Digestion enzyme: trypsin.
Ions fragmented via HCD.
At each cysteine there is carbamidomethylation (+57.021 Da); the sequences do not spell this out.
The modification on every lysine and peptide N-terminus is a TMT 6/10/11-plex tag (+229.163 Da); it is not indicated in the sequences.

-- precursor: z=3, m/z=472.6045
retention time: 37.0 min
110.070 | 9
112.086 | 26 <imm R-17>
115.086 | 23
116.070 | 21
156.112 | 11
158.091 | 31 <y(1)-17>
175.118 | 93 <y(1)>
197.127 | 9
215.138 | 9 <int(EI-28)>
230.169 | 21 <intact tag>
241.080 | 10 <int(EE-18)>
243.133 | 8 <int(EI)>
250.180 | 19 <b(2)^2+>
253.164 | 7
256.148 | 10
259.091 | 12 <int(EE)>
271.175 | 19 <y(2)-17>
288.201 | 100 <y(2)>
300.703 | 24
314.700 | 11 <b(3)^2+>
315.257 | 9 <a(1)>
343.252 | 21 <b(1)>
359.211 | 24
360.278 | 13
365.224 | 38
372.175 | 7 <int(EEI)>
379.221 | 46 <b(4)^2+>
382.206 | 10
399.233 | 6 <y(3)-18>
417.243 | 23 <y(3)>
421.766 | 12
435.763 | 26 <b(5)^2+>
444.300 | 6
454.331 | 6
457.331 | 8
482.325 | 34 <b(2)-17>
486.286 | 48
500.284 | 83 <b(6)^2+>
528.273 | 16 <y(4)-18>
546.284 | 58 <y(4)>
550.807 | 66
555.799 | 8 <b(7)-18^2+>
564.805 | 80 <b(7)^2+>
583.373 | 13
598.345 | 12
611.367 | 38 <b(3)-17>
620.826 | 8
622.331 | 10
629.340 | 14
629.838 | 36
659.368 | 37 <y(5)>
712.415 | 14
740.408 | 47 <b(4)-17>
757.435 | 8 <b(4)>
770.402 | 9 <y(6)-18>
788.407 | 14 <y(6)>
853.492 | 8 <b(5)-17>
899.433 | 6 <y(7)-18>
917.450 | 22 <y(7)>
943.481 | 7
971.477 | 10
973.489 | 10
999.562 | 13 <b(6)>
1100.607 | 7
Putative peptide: LREEIEELR
Assignment confidence: 0.99
Lower-ranked matches: none close
Calculated mass: 1414.7983 Da; Precursor mass error: -4.7 ppm; Share of listed intensity explained: 67%; Bonds covered: 8 of 8; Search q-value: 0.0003; Measured neutral mass: 1414.792 Da